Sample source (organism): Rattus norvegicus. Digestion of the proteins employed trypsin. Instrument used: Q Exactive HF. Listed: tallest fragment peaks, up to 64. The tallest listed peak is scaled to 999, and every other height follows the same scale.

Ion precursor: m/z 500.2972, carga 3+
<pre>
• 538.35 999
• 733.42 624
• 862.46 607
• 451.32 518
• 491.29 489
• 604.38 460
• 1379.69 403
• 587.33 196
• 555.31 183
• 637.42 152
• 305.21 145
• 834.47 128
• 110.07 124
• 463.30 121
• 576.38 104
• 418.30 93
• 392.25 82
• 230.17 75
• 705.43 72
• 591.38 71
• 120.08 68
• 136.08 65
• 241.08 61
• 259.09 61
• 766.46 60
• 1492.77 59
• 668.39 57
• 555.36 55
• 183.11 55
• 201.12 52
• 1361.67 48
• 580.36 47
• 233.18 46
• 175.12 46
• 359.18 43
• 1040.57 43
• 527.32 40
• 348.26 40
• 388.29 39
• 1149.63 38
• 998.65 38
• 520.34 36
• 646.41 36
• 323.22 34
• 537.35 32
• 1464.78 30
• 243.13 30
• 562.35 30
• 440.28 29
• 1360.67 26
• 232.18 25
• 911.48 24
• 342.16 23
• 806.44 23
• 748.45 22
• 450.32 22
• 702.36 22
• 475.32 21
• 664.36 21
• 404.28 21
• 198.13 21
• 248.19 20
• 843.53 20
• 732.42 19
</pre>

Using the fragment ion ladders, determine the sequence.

Precursor neutral mass is 1497.870 Da (m/z 500.2972, charge state 3+).

The y series goes from the C-terminus, and its starting value is water plus a proton (19.018):
y1 451.32: +432.30 = K(+304.21)
y2 538.35: +87.03 = S
y3 637.42: +99.07 = V
y4 766.46: +129.04 = E
The gap from the last y ion to the whole peptide (MH+) is 732.42, which corresponds to an unassigned stretch

b series read N-terminus first; origin at a proton (1.007):
b1 491.29: +490.28 = W with the terminal +304.21
b2 604.38: +113.09 = L/I
b3 733.42: +129.04 = E
b4 862.46: +129.04 = E
From: last b ion; to: whole peptide (MH+ - H2O); difference: 618.41 = an unassigned stretch

Answer: the peptide is (+304.21)-WLEEVSK(+304.21), with calculated mass 1497.869 Da. Caveat: nothing in these steps tells L from I.

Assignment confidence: secure, 99%
Peak annotations: int EE-H2O 241.08, int LE 243.13, int EE 259.09, cleaved tag 305.21, y1 451.32, a1 463.30, b1 491.29, y2-H2O 520.34, y2 538.35, a2 576.38, b2 604.38, y3 637.42, a3 705.43, b3 733.42, y4-H2O 748.45, y4 766.46, a4 834.47, b4 862.46